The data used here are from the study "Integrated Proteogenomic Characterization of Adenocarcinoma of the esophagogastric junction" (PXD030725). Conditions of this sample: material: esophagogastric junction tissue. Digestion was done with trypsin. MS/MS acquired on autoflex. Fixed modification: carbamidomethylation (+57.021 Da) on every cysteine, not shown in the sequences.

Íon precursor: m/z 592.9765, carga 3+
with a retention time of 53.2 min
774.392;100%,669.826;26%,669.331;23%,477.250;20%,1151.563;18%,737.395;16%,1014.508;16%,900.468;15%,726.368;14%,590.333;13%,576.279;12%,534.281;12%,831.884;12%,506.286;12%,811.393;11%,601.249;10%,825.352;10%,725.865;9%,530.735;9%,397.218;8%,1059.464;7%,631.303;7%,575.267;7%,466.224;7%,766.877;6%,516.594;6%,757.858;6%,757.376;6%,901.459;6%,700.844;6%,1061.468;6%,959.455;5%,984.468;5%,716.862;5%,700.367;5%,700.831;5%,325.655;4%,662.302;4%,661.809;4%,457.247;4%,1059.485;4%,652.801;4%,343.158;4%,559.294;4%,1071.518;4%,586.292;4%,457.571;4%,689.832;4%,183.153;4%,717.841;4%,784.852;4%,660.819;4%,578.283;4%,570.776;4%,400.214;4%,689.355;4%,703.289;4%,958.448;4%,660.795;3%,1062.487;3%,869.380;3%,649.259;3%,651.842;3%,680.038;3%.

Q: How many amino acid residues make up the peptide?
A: It has 14 residues.

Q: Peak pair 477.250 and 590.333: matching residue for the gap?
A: The gap equals 113.083 and corresponds to leucine or isoleucine (L/I), which has a residue mass of 113.084.

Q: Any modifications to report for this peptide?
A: None to report.

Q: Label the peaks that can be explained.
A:
y4: 477.250
y5: 590.333
y6: 737.395
y7: 900.468
y8: 1014.508
y9: 1151.563
y9²⁺: 576.279
y10²⁺: 669.331
y11²⁺: 725.865
y12²⁺: 774.392
y13³⁺: 559.294
y10-NH3²⁺: 660.819
int(PLWH): 534.281
int(WHNY): 601.249
int(PLWHNY): 811.393
y10²⁺ 13C: 669.826
y11²⁺ 13C: 726.368

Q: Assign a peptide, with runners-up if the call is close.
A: TKPLWHNYFLCGLK [firm, 99%]